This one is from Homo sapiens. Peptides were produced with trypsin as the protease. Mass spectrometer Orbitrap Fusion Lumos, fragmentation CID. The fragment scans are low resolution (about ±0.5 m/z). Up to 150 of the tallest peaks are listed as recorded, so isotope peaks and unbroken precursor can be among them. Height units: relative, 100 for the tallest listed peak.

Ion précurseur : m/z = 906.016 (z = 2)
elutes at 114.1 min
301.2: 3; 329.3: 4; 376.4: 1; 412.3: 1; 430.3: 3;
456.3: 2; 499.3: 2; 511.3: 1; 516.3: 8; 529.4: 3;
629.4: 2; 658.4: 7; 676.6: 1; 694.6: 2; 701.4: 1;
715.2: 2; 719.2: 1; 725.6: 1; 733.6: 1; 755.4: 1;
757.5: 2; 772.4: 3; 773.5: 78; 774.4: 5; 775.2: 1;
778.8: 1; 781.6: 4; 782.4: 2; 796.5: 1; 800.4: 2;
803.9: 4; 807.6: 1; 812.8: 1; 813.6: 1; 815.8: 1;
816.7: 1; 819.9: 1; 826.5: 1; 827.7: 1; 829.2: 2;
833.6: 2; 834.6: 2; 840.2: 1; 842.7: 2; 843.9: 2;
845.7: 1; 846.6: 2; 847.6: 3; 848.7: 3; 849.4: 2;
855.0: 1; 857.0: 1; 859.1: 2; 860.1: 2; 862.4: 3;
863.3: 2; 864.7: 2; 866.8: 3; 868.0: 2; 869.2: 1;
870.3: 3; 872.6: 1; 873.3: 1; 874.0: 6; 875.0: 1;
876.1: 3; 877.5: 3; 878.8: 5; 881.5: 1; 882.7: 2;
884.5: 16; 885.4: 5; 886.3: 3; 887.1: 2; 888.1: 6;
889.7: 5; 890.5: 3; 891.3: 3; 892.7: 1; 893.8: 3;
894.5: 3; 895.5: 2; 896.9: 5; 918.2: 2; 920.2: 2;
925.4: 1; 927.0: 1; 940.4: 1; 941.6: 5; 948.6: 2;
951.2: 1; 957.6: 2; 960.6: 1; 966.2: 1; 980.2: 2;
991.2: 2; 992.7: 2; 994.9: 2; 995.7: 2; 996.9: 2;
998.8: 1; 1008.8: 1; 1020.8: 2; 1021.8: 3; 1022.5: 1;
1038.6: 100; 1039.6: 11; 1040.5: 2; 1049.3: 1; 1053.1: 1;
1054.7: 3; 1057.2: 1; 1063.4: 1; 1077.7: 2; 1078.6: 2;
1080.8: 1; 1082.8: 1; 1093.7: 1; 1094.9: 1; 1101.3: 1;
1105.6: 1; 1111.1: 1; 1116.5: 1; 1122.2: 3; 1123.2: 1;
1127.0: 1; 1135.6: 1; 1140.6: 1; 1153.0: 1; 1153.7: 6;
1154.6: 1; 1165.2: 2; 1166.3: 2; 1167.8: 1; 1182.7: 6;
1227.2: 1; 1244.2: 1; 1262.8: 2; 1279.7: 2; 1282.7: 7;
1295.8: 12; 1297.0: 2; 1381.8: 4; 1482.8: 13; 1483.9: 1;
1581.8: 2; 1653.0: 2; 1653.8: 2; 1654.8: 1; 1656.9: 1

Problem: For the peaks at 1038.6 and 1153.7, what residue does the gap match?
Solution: The distance between the peaks is 115.1, which fits the residue mass of aspartate (D), 115.0.

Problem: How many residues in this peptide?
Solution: The peptide is 14 residues long.

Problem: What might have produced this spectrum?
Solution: [TMT6plex]-VTVEDPALQIPPFR
Reliability: high

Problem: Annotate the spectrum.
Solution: 301.2 [a(1)]; 329.3 [b(1)]; 430.3 [b(2)]; 516.3 [y(4)]; 529.4 [b(3)]; 629.4 [y(5)]; 658.4 [b(4)]; 773.5 [b(5)]; 774.4 [b(5) iso1]; 1038.6 [y(9)]; 1039.6 [y(9) iso1]; 1054.7 [b(8)]; 1153.7 [y(10)]; 1154.6 [y(10) iso1]; 1182.7 [b(9)]; 1282.7 [y(11)]; 1295.8 [b(10)]; 1381.8 [y(12)]; 1482.8 [y(13)]; 1483.9 [y(13) iso1]

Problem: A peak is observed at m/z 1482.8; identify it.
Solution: The ion observed at m/z 1482.8 is y(13). It represents the last 13 residues (TVEDPALQIPPFR), charge 1+.

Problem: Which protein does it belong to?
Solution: RNA helicase aquarius (AQR, O60306), residues 735 to 748.

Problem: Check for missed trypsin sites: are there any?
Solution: None present.

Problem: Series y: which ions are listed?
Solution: y4, y5, y9, y10, y11, y12 and y13.